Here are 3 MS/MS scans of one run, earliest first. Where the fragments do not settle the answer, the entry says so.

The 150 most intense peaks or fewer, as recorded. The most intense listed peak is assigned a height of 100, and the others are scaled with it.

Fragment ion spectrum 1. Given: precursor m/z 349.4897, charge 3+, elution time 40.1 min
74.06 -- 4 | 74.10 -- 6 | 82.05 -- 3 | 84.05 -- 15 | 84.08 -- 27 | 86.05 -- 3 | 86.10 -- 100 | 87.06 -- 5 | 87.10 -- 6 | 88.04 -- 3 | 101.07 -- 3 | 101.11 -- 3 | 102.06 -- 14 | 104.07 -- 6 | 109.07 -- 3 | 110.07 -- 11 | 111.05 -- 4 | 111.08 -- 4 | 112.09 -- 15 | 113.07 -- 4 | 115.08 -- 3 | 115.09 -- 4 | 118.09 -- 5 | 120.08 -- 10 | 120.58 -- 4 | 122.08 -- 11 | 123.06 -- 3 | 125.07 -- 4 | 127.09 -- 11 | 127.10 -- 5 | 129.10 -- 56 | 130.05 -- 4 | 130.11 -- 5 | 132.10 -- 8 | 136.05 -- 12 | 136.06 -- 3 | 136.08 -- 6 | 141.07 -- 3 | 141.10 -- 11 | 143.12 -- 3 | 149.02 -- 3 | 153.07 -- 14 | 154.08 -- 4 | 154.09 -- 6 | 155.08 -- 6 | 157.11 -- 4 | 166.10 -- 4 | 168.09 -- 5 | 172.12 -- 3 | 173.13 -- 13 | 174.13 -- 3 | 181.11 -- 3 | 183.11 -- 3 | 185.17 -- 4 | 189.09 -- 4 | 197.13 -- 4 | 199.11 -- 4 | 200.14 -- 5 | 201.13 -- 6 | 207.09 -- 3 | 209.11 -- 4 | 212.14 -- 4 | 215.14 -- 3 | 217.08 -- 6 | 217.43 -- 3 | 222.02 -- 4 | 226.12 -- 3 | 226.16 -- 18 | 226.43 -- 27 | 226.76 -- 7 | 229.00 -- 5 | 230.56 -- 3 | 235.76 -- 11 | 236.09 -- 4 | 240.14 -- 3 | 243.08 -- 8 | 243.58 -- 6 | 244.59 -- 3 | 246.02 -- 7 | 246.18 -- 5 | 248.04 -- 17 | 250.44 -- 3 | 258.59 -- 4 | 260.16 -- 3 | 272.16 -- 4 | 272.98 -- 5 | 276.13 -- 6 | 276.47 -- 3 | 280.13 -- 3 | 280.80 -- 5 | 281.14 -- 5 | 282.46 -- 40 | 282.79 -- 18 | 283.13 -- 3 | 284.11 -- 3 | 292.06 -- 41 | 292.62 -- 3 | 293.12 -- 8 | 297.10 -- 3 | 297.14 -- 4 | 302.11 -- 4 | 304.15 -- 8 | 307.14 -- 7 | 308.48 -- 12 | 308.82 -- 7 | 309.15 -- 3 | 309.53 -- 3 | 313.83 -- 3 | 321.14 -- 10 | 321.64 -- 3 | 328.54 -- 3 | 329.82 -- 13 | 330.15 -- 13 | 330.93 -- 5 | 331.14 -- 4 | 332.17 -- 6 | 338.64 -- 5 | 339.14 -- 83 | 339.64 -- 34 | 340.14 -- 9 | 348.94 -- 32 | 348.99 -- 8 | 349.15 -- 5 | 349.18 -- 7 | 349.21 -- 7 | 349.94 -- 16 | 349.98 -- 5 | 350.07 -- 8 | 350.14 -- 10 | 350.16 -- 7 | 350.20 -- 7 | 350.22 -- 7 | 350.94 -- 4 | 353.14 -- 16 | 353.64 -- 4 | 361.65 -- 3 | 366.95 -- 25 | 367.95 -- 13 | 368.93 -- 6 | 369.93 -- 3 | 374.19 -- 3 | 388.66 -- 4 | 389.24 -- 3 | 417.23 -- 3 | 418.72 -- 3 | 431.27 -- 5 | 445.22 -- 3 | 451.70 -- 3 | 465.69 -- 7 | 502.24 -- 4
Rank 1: no peptide assigned

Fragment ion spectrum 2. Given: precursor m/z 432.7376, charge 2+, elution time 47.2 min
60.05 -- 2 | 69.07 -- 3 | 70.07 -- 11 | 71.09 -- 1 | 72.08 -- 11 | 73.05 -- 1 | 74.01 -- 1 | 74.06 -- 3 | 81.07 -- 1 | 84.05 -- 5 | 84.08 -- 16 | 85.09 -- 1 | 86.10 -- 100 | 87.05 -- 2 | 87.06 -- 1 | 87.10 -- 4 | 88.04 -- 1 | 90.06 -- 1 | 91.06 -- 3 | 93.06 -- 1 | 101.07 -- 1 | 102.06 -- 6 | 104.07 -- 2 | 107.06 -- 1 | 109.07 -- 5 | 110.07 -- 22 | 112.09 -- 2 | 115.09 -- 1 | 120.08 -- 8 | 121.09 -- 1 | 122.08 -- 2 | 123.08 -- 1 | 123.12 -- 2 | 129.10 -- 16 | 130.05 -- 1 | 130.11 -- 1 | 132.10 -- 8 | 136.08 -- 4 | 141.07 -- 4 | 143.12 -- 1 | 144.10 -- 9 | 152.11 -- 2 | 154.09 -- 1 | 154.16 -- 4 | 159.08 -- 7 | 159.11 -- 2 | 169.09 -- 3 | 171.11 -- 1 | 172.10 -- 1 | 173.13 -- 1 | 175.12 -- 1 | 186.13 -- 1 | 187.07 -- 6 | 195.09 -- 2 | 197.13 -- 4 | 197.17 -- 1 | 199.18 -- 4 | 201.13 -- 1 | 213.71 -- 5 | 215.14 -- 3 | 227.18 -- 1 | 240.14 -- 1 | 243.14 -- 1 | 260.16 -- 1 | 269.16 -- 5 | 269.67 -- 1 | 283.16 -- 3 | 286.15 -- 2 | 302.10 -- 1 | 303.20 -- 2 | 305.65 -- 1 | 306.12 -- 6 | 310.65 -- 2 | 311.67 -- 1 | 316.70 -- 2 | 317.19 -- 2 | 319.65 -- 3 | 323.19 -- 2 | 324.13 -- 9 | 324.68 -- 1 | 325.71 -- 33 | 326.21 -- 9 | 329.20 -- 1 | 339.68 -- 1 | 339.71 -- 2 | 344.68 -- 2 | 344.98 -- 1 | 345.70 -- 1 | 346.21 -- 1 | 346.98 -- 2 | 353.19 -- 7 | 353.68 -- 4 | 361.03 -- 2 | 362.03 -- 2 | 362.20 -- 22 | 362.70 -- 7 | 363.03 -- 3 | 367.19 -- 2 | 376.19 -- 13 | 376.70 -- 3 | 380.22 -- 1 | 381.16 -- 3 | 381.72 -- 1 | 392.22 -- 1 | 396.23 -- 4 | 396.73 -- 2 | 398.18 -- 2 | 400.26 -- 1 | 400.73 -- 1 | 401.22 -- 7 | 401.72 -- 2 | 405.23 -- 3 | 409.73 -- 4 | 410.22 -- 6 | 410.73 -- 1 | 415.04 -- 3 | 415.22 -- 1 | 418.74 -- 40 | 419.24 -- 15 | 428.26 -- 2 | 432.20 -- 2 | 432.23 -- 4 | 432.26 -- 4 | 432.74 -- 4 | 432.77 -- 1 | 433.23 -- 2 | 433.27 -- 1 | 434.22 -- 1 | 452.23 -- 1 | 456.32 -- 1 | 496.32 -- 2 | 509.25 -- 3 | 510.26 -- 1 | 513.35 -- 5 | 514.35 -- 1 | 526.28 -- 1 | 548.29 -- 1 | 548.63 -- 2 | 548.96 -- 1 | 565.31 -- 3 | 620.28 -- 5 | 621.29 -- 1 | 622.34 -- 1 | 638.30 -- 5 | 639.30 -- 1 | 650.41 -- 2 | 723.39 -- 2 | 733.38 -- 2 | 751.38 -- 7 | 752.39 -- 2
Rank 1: unknown

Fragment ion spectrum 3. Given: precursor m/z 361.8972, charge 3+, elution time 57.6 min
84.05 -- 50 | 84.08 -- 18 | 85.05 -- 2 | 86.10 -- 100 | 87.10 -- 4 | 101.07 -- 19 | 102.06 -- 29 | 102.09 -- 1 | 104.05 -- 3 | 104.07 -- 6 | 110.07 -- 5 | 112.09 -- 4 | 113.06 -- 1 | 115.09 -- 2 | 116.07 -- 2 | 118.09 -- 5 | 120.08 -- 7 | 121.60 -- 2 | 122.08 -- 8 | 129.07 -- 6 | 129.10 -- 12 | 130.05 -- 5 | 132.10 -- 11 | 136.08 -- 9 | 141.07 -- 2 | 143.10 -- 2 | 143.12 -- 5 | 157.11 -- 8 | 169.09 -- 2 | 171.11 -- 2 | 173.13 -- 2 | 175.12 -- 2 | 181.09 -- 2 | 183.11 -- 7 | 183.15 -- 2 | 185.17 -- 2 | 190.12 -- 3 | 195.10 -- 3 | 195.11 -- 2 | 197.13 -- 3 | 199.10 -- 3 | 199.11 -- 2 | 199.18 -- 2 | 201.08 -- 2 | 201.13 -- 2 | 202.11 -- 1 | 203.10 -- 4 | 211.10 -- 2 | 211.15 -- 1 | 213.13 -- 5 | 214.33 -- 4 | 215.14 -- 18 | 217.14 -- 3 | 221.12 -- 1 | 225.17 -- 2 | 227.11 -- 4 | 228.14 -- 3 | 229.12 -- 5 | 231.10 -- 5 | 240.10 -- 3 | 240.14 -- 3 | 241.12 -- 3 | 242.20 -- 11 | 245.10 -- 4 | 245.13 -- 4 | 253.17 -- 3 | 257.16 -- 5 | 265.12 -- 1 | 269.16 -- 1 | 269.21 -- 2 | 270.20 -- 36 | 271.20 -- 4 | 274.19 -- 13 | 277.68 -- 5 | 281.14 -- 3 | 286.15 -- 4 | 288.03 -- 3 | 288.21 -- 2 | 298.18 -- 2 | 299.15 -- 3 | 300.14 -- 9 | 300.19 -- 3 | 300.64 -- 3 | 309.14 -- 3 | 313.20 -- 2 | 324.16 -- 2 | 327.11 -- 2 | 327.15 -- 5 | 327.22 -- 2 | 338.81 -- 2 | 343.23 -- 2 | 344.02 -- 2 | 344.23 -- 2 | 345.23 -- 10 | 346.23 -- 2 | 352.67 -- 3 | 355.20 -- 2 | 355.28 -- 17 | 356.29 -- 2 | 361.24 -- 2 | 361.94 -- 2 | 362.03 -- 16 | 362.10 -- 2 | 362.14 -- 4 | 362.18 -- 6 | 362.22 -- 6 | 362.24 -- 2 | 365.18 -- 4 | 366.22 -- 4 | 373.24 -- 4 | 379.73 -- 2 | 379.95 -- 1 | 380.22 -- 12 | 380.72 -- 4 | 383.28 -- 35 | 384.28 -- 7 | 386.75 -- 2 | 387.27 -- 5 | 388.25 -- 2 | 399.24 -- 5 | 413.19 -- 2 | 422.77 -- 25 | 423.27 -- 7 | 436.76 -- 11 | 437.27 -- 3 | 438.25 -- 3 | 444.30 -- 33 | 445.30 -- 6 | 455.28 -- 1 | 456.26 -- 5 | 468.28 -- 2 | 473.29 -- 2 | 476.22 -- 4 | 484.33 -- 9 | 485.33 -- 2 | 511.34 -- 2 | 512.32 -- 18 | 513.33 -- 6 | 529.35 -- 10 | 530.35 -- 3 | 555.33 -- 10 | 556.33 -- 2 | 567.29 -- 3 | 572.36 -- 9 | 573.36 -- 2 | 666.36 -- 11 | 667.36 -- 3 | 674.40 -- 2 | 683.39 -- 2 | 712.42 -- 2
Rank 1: RLLEQGIRV, probability 90%
Interpreted peaks:
- imm L/I, 86.10
- imm E-H2O, 84.05
- b2, 270.20
- b3, 383.28
- y4, 444.30
- imm E, 102.06
- imm Q, 101.07
- b4, 512.32
- a3, 355.28
- y2, 274.19
- a2, 242.20
- y5-NH3, 555.33
- y5, 572.36
- a4, 484.33
- b3 iso1, 384.28
- y4 iso1, 445.30
- b4 iso1, 513.33
- y2-NH3, 257.16
- y3, 387.27
- y1, 118.09
- imm L/I iso1, 87.10
- b2 iso1, 271.20
- imm R-NH3, 112.09
- b2-NH3, 253.17
- a3 iso1, 356.29
- y5-NH3 iso1, 556.33
- y5 iso1, 573.36
- imm E-H2O iso1, 85.05
- int GIR, 327.22
- a4 iso1, 485.33
- y6-H2O, 683.39
- int QGIR, 455.28

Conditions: The sample originates from Homo sapiens. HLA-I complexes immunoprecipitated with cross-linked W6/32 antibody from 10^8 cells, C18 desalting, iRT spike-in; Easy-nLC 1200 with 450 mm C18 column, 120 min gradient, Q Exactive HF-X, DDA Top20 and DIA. Sample conditions: strain: HAP1; material: cultured cells; extract: HLA class I immunopeptides (W6/32 immunoprecipitation). The peptides under study were measured in the absence of a protease digestion step. Precursor fragmentation: HCD.